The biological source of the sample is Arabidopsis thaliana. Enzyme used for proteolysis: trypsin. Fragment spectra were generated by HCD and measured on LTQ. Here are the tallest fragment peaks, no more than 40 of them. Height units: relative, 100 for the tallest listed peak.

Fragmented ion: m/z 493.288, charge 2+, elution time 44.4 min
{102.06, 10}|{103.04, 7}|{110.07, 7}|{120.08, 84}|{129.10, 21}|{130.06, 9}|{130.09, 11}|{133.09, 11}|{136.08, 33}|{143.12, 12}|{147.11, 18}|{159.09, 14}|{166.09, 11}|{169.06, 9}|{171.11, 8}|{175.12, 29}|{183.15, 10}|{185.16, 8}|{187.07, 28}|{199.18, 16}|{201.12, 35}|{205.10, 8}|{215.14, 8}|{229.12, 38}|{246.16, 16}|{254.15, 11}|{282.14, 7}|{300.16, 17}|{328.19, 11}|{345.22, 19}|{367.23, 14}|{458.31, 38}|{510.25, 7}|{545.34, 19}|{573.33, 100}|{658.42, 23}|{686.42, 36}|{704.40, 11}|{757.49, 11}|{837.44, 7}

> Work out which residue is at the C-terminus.
R = arginine.

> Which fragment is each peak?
{"y1": 175.12, "y2": 246.16, "y3": 345.22, "y4": 458.31, "y5": 573.33, "y6": 686.42, "b2": 187.07, "b3": 300.16, "b2-H2O": 169.06, "b3-H2O": 282.14, "b5-H2O": 510.25, "a1": 102.06, "DLV internal": 328.19}

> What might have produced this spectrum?
1) EGLIDLVAR (99%)

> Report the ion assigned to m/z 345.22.
The m/z 345.22 peak is y3, meaning the last 3 residues (VAR), charge 1+.

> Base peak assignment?
At m/z 573.33: y5, corresponding to the last 5 residues (DLVAR), charge 1+.